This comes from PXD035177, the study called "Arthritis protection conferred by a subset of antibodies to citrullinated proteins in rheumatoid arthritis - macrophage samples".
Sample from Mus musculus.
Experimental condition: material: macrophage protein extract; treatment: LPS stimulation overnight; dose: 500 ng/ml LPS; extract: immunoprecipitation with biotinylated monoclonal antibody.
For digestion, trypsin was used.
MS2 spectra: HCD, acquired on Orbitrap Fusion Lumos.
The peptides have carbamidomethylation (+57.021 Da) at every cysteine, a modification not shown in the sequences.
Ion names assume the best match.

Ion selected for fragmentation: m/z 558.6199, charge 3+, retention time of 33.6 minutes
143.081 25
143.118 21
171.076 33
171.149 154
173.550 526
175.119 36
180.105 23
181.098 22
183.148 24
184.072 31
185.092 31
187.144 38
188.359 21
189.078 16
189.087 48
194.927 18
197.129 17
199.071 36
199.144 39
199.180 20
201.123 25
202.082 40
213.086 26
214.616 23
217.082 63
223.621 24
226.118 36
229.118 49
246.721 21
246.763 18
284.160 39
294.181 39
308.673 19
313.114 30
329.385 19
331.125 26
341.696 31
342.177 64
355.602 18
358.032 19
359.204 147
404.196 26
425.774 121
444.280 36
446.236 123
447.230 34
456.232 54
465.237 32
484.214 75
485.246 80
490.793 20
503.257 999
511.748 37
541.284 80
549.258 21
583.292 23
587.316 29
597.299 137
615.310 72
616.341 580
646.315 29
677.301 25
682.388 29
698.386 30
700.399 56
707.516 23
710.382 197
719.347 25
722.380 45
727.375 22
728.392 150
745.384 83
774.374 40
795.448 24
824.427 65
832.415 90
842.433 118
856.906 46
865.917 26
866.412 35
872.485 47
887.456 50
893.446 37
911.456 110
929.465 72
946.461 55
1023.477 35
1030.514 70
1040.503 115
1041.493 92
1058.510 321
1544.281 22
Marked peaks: y5 at 503.257, y6 at 616.341, b9 at 1058.510, b6-18 at 710.382, b6 at 728.392, y3 at 359.204, b5-18 at 597.299, y4 at 446.236, b7 at 842.433, b9-18 at 1040.503, b8-18 at 911.456, b9-17 at 1041.493, y8 at 832.415, y7 at 745.384, y5-18 at 485.246, b4-18 at 484.214, b8 at 929.465, b5 at 615.310, a9 at 1030.514, b7-18 at 824.427, y3-17 at 342.177, internal TD at 217.082, a6 at 700.399, y9 at 946.461, b8-18(2+) at 456.232, internal TD-28 at 189.087, y13(2+) at 722.380, internal NS at 202.082, internal TD-18 at 199.071, y1 at 175.119, b8(2+) at 465.237, internal SP at 185.092, internal NS-18 at 184.072, internal NSE-18 at 313.114, a5 at 587.316, internal NSE at 331.125, b2-18 at 213.086, y4(2+) at 223.621, y4-18(2+) at 214.616, y3(2+) at 180.105, y7-18 at 727.375, y6(2+) at 308.673
Proposed peptide: ETDRLINSELGSPSR
Probability correct: 0.99
Monoisotopic mass: 1672.8380 Da
Mass error: -0.1 ppm
Bond coverage: 10 of 14
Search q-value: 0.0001
Protein: Heparan-alpha-glucosaminide N-acetyltransferase (Hgsnat, Q3UDW8)
Protein positions: 227-241
Species: Mus musculus